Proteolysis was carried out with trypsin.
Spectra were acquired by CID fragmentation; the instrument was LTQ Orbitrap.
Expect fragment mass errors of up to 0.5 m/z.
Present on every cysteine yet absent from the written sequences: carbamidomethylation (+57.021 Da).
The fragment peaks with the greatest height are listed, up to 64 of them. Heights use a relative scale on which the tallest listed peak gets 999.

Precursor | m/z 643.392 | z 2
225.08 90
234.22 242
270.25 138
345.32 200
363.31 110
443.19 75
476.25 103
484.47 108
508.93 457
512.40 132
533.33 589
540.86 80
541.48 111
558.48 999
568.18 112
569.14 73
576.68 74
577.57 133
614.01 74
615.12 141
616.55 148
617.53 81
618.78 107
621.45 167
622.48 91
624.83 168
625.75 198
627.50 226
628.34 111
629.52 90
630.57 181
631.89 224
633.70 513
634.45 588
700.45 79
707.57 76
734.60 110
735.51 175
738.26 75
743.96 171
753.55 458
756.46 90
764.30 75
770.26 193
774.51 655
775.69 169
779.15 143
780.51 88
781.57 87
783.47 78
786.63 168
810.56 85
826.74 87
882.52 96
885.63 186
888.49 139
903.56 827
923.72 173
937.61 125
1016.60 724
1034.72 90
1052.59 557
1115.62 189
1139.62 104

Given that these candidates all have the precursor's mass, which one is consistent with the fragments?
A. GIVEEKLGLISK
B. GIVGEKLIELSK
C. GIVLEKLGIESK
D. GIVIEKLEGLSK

C = GIVLEKLGIESK. A count of matched b and y ions gives 11 for A, 11 for B, 18 for C and 15 for D.

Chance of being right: 0.99
What each peak is:
234.22,y2
270.25,b3
363.31,y3
476.25,y4
508.93,y9++
512.40,b5
533.33,y5
558.48,y10++
615.12,y11++
634.45,parent-H2O++
735.51,b7-H2O
753.55,b7
756.46,y7-H2O
774.51,y7
775.69,y7 13C
810.56,b8
903.56,y8
923.72,b9
1016.60,y9
1034.72,b10-H2O
1052.59,b10
1115.62,y10
1139.62,b11